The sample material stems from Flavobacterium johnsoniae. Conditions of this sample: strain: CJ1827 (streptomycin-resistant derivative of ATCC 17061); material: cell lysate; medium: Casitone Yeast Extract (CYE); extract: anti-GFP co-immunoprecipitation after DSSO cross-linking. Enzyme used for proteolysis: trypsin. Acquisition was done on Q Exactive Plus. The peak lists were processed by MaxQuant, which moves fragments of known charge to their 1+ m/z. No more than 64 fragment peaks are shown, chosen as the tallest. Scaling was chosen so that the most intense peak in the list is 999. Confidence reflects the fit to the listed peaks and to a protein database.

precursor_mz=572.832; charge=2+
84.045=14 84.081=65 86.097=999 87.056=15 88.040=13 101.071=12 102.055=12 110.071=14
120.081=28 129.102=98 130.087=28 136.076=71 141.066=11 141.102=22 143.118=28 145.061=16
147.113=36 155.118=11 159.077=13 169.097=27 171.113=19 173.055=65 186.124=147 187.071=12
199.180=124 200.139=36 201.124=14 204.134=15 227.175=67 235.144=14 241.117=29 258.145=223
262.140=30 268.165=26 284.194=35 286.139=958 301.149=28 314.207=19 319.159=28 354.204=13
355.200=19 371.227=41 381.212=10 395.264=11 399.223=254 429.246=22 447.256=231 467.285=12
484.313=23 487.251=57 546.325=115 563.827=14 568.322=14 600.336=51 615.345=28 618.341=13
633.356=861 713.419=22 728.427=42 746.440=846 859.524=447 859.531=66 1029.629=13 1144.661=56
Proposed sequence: DGLLISVKD[Carbamidomethyl]K
Certainty: 65%
Also possible: DGLLISVK[Carbamidomethyl]DK, 10%
The site of the modification is ambiguous.
Annotated peaks (first sequence):
86.097: immonium L/I
286.139: b3
633.356: y5
746.440: y6
859.524: y7
399.223: b4
447.256: y3
258.145: a3
199.180: int LL-CO
546.325: y4
129.102: y1-H2O
227.175: int LL
173.055: b2
84.081: immonium K-NH3
487.251: int SVKD[Carbamidomethyl]
1144.661: precursor
728.427: y6-H2O
371.227: a4
147.113: y1
284.194: int GLL
615.345: y5-H2O
143.118: int GL-CO
319.159: y2
130.087: y1-NH3
301.149: y2-H2O
429.246: y3-H2O
314.207: int LIS
171.113: int GL
145.061: a2
563.827: precursor-H2O^2
201.124: int IS
88.040: a1
1029.629: y9
381.212: b4-H2O